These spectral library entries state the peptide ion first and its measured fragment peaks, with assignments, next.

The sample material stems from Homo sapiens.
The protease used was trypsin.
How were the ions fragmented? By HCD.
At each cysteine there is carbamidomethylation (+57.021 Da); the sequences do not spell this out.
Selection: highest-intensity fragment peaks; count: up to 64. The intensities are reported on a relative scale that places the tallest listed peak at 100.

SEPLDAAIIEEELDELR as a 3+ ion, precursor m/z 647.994
102.055   61 (immonium E)
120.081   9
126.055   15
130.050   6
154.050   20
158.092   9 (y1-NH3)
171.076   26
175.119   44 (y1)
183.149   31 (internal-PL-CO)
187.071   6 (internal-DA)
189.087   73 (a2)
197.129   8
211.144   19 (internal-PL)
213.087   9
215.139   23 (internal-IE-CO)
217.082   49 (b2)
229.118   9 (internal-LD)
231.097   11 (internal-EE-CO)
241.082   24 (internal-EE-H2O)
243.134   22 (internal-IE)
245.077   13 (internal-DE)
256.165   6 (internal-AAI)
258.108   17 (internal-DAA)
259.092   24 (internal-EE)
288.203   64 (y2)
300.155   6 (internal-LDA)
326.171   100 (internal-PLD)
343.197   7
352.114   6
355.161   6
358.161   9 (internal-ELD)
369.213   6
370.125   10
371.193   15 (internal-LDAA)
372.176   9 (internal-IEE)
397.208   38 (internal-PLDA)
399.235   8 (y3-H2O)
417.245   67 (y3)
437.203   9
440.250   17
468.245   89 (internal-PLDAA)
524.235   8 (b5-H2O)
532.273   78 (y4)
553.335   14
581.329   64 (internal-PLDAAI)
595.272   21 (b6-H2O)
613.283   10 (b6)
645.357   74 (y5)
666.309   23 (b7-H2O)
684.320   30 (b7)
694.415   8
756.388   12 (y6-H2O)
774.400   61 (y6)
779.395   10 (b8-H2O)
797.406   12 (b8)
823.457   9
885.433   18 (y7-H2O)
903.442   83 (y7)
1014.474   23 (y8-H2O)
1032.485   87 (y8)
1145.568   50 (y9)
1258.652   14 (y10)
1329.691   9 (y11)
1515.751   10 (y13)
Confidence in the match: secure, 99%

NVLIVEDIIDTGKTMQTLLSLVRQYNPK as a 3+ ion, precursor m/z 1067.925
129.102   4 (y1-H2O)
141.102   3
169.097   4
186.124   46 (a2)
199.180   4 (internal-LI-CO)
213.160   4 (internal-VL)
214.119   62 (b2)
226.155   4 (y2-H2O)
227.175   6 (internal-LI)
229.118   3 (internal-VE)
244.166   15 (y2)
299.208   12 (a3)
309.192   4 (b3-H2O)
310.177   3 (b3-NH3)
326.244   4 (internal-VLI)
327.203   100 (b3)
344.145   4 (internal-VED)
358.208   5 (y3)
423.259   3 (b4-NH3)
426.270   3
440.286   35 (b4)
457.229   6 (internal-IVED)
522.328   3 (b5-NH3)
539.355   10 (b5)
570.311   7
668.396   4 (b6)
783.420   8 (b7)
805.431   5 (y6)
888.803   4
896.504   10 (b8)
896.990   4
921.503   6
959.203   5
959.525   12
989.050   9 (y17++)
996.898   10
997.222   22
1032.056   4
1039.576   22 (y18++)
1062.247   4 (prec-NH3+++)
1088.584   6 (y19-NH3++)
1097.087   16 (y19++)
1097.591   25 (y19++ iso1)
1104.620   9 (y9)
1145.119   4 (y20-NH3++)
1153.629   28 (y20++)
1210.176   14 (y21++)
1217.698   5 (y10)
1259.187   3
1261.153   3
1267.699   16
1268.185   28
1323.210   5 (y23-H2O++)
1323.695   8 (y23-NH3++)
1332.208   27 (y23++)
1332.709   50 (y23++ iso1)
1372.754   4
1381.740   39 (y24++)
1431.804   4
1438.283   16 (y25++)
1438.785   35 (y25++ iso1)
1480.321   7
1494.817   10 (y26++)
1792.983   3
Confidence in the match: secure, 99%

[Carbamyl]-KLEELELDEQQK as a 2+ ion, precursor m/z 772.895
101.071   15 (immonium Q)
102.055   20 (immonium E)
110.072   8
120.081   14
129.102   100 (y1-H2O)
130.086   14 (y1-NH3)
133.061   8
136.076   25
147.113   21 (y1)
155.082   28
172.108   8 (b1)
173.056   12
173.128   9
181.139   9
197.165   15
201.123   11 (internal-LD-CO)
215.139   14 (internal-LE-CO)
224.176   16
227.066   7 (internal-DE-H2O)
229.118   8 (internal-LD)
240.098   13 (internal-EQ-H2O)
240.134   7
240.171   15
243.134   21 (internal-LE)
244.093   21
245.077   15 (internal-DE)
257.161   14 (y2-H2O)
258.108   10 (internal-EQ)
258.145   26 (y2-NH3)
259.092   7 (internal-EE)
267.181   14 (b2-H2O)
268.165   10 (b2-NH3)
275.171   13 (y2)
283.140   9
285.192   13 (b2)
286.140   13
351.203   33
354.166   10 (internal-LEE-H2O)
369.213   13
372.177   18 (internal-LEE)
385.219   14 (y3-H2O)
386.203   17 (y3-NH3)
397.208   16 (b3-NH3)
399.224   11
403.161   8
403.230   12 (y3)
414.235   8 (b3)
508.241   10
514.263   13 (y4-H2O)
526.251   11 (b4-NH3)
532.273   24 (y4)
611.340   9
647.300   31 (y5)
751.392   13
760.384   32 (y6)
764.381   22 (prec-NH3++)
768.377   7 (b6-NH3)
889.427   34 (y7)
996.488   8 (b8-NH3)
1002.510   26 (y8)
1131.553   28 (y9)
1242.585   7 (y10-H2O)
1260.596   28 (y10)
1373.679   19 (y11)
Confidence in the match: secure, 99%